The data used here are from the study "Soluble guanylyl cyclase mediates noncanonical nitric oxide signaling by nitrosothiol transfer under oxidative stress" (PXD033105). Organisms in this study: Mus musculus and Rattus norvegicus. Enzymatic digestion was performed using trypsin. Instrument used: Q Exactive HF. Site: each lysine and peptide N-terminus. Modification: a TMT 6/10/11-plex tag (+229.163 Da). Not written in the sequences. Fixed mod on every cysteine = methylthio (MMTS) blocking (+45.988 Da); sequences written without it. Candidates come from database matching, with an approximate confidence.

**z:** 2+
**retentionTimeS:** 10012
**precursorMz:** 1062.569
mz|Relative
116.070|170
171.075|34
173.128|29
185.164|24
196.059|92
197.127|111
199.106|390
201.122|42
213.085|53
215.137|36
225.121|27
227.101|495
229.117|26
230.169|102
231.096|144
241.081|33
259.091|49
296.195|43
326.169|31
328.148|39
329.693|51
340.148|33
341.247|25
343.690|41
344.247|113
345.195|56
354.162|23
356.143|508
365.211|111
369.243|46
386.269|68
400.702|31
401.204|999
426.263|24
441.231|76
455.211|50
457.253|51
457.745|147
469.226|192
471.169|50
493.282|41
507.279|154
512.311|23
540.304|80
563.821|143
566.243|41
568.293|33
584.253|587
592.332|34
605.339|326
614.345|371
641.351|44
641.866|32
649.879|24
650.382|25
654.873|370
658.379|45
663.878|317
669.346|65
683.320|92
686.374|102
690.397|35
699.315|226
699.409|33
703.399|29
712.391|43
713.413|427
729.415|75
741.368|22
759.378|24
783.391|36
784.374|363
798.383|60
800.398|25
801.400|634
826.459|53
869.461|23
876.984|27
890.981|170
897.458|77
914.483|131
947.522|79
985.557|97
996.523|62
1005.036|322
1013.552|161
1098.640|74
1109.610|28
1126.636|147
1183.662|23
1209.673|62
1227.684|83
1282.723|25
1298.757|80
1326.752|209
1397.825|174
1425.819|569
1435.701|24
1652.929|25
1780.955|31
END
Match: RGNEDIVITVVPEEIDP
P(correct): 0.99
Modified residues: only the fixed ones | Molecular formula: C90[13C]4H155N22[15N]O32 | Matched intensity: 75% | Bond coverage: 13 of 16 | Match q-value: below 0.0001 | Organism: Rattus norvegicus | Neutral mass: 2123.123 Da | Order taken from the database: G2-E4, P12-E13
Annotation: [(116.07, "y1"), (231.10, "y2"), (699.32, "y6"), (798.38, "y7"), (897.46, "y8"), (386.27, "b1"), (686.37, "b4"), (801.40, "b5"), (914.48, "b6"), (1013.55, "b7"), (1126.64, "b8"), (563.82, "b8^2"), (1227.68, "b9"), (614.35, "b9^2"), (1326.75, "b10"), (663.88, "b10^2"), (1425.82, "b11"), (713.41, "b11^2"), (826.46, "b13^2"), (1780.96, "b14"), (890.98, "b14^2"), (947.52, "b15^2"), (1005.04, "b16^2"), (213.09, "y2-18"), (326.17, "y3-18"), (455.21, "y4-18"), (584.25, "y5-18"), (426.26, "b2-17"), (540.30, "b3-17"), (669.35, "b4-17"), (783.39, "b5-18"), (784.37, "b5-17"), (996.52, "b7-17"), (1109.61, "b8-17"), (1209.67, "b9-18"), (605.34, "b9-18^2"), (654.87, "b10-18^2"), (658.38, "a4"), (985.56, "a7"), (1098.64, "a8"), (1298.76, "a10"), (1397.83, "a11"), (173.13, "TV-28 internal"), (197.13, "VP internal"), (199.11, "PE-28 internal"), (201.12, "TV internal"), (215.14, "IT internal"), (227.10, "PE internal"), (229.12, "DI internal"), (241.08, "EE-18 internal"), (259.09, "EE internal"), (296.20, "VVP internal"), (356.14, "PEE internal"), (469.23, "PEEI internal"), (230.17, "intact tag")]